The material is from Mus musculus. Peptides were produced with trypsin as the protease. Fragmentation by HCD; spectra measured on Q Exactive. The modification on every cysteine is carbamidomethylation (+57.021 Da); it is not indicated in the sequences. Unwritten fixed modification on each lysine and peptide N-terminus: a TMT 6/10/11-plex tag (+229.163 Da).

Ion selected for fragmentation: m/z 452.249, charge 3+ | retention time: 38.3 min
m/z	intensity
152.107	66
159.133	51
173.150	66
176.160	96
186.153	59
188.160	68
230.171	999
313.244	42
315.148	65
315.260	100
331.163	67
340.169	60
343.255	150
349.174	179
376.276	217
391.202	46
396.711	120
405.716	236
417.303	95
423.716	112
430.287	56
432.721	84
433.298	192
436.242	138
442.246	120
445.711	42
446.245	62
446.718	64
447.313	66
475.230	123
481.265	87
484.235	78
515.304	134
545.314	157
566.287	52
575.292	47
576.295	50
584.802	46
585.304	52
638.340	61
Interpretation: LSDIPEGK with a calcium ion in place of two protons (+37.947 Da) (unlocalised)
Confidence: probable
Taxon: Mus musculus
Ion assignments:
  230.171 cleaved tag
  315.260 a1
  340.169 y4-H2O++
  343.255 b1
  349.174 y4++
  376.276 y1
  396.711 y5-H2O++
  405.716 y5++
  430.287 b2
  433.298 y2
  446.245 precursor-H2O+++
  545.314 b3